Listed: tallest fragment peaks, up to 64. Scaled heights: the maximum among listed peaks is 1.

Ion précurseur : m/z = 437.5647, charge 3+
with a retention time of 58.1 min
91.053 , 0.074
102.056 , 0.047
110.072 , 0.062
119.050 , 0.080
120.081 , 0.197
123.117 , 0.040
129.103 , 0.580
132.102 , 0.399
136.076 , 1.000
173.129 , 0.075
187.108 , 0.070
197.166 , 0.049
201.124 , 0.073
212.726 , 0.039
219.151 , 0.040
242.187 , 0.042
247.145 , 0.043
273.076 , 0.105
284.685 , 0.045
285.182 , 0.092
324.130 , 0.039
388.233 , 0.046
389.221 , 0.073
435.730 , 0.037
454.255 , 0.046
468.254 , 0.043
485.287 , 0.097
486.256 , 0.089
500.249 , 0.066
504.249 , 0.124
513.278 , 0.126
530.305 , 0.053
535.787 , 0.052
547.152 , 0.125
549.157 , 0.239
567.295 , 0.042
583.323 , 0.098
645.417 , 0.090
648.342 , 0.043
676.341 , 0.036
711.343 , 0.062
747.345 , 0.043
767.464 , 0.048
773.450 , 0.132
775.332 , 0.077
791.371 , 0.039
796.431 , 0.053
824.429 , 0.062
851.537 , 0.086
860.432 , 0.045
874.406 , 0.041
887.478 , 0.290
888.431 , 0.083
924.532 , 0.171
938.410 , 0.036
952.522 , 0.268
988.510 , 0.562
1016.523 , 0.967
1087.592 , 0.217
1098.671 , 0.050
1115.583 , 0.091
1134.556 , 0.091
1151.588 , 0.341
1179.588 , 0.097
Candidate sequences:
  KLM(ox)DLRNEYL: 99%
PTMs: oxidation on M3
Elemental formula: C57H95N15O18S
Calculated monoisotopic mass: 1309.6700 Da
Error: +1.7 ppm
Protein: E3 ubiquitin-protein ligase RNF14 (RNF14, Q9UBS8)
Location: 356-365
Measured neutral mass: 1309.672 Da
Identified fragments:
y1: 132.102
b2: 242.187
b3: 389.221
b4: 504.249
b7: 887.478
b8: 1016.523
b9: 1179.588
y5-H2O: 676.341
b7-NH3²⁺: 435.730
b8-CH4SO: 952.522
b8-NH3²⁺: 500.249
b9-CH4SO: 1115.583
a9: 1151.588
int. LRNE: 513.278
immonium E: 102.056
immonium Y: 136.076

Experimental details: The specimen is from Homo sapiens. Sample details: extract: MHC class I immunoprecipitated peptides. A protease was not used on the sample before the peptides were measured. MS/MS acquired on orbitrap.